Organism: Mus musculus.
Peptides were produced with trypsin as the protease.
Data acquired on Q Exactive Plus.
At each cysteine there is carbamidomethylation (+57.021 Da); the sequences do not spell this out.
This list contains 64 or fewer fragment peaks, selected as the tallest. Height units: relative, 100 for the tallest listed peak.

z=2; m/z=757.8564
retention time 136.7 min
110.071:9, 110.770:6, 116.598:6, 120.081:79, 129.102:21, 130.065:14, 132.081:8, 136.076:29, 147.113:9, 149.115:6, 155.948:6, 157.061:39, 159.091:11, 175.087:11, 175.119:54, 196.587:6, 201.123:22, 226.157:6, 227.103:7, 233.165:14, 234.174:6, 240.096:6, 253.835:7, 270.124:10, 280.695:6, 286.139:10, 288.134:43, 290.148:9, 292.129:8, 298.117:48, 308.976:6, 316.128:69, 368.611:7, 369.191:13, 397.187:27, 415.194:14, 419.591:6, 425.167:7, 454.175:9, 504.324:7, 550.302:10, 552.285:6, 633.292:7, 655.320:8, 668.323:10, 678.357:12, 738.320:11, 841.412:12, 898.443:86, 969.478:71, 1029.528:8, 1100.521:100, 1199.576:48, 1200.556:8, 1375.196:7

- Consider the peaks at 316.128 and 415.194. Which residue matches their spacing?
  A gap of 99.066 fits valine (V), residue mass 99.068.

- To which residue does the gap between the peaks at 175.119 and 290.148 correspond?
  Delta = 115.029; match: aspartate (D) (residue mass 115.027).

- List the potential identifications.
  EWVMAGYQFLDR
How sure: high
Other candidates: none

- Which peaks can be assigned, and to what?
  y1 at 175.119, y2 at 290.148, y4 at 550.302, y5 at 678.357, y6 at 841.412, y7 at 898.443, y8 at 969.478, y9 at 1100.521, y10 at 1199.576, b2 at 316.128, b3 at 415.194, b2-H2O at 298.117, b3-H2O at 397.187, a2 at 288.134, int(YQ) at 292.129, int(YQFL) at 552.285, immonium F at 120.081, immonium Y at 136.076, immonium W at 159.091